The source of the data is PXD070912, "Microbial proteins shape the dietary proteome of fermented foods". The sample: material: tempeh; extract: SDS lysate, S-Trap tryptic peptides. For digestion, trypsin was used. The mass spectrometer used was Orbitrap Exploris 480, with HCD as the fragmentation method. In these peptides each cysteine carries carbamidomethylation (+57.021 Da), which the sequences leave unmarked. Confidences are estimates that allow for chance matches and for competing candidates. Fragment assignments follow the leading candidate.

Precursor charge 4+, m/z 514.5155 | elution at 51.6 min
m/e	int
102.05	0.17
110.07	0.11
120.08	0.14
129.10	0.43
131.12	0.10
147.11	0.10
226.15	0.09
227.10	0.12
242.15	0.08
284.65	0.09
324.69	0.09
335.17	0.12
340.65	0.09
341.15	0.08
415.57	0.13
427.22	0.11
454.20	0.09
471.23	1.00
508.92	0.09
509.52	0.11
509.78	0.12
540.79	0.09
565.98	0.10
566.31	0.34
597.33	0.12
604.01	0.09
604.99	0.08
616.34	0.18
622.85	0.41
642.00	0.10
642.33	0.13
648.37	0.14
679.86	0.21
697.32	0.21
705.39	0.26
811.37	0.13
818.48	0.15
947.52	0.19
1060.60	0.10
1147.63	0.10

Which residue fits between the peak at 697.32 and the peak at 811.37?
With a residue mass of 114.04, asparagine (N) matches the gap of 114.05.

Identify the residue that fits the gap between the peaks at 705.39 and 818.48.
Delta = 113.09; match: leucine or isoleucine (L/I) (residue mass 113.08).

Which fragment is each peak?
147.11 y1+ +K
648.37 y5+
324.69 y5++
705.39 y6+ +G
818.48 y7+ +L
947.52 y8+ +E
1060.60 y9+ +I
1147.63 y10+ +S
622.85 y11++ +P
415.57 y11+++
679.86 y12++ +N
471.23 b4+
284.65 b5++ +P
697.32 b6+ +E
811.37 b7+ +N
129.10 y1-H2O+
454.20 b4-NH3+
340.65 b6-NH3++
227.10 PE internal
341.15 ENP internal
427.22 PSIE internal
597.33 PSIELG internal
102.05 imm E
120.08 imm F

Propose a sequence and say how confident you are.
ARENPENPSIELGPEFKK, probability 0.99

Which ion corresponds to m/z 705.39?
The ion y6+ gives the peak at m/z 705.39; it corresponds to the last 6 residues (GPEFKK), charge 1+.

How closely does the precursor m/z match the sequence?
The calculated m/z is 514.5181, so the error is -5.0 ppm.